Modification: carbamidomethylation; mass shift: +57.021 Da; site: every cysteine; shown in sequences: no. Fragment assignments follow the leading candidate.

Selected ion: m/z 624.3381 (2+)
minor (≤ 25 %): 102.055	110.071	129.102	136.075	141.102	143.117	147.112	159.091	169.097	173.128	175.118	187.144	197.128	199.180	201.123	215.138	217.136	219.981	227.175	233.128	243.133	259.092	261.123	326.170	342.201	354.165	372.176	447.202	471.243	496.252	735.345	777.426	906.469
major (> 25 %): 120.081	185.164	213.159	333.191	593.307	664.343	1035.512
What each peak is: 147.112 -> y1, 333.191 -> y2, 496.252 -> y3, 593.307 -> y4, 664.343 -> y5, 777.426 -> y6, 906.469 -> y7, 1035.512 -> y8, 213.159 -> b2, 342.201 -> b3, 471.243 -> b4, 129.102 -> y1-H2O, 185.164 -> a2, 141.102 -> int AP-CO, 169.097 -> int AP, 215.138 -> int IE-CO, 233.128 -> int PY-CO, 243.133 -> int IE, 259.092 -> int EE, 261.123 -> int PY, 354.165 -> int IEE-H2O, 372.176 -> int IEE, 447.202 -> int PYW, 102.055 -> immonium E, 136.075 -> immonium Y, 159.091 -> immonium W
Sequences that fit:
- VIEEIAPYWK, probability 99%
Calculated mass: 1246.6598 Da
Mass error: +1.5 ppm
Matched intensity: 79%
Backbone bonds with an ion: 8 of 9
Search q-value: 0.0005

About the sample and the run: Experimental condition: organism: Homo sapiens; material: ancient dental calculus; protein fraction: insoluble (GuHCl). The sample was digested using trypsin.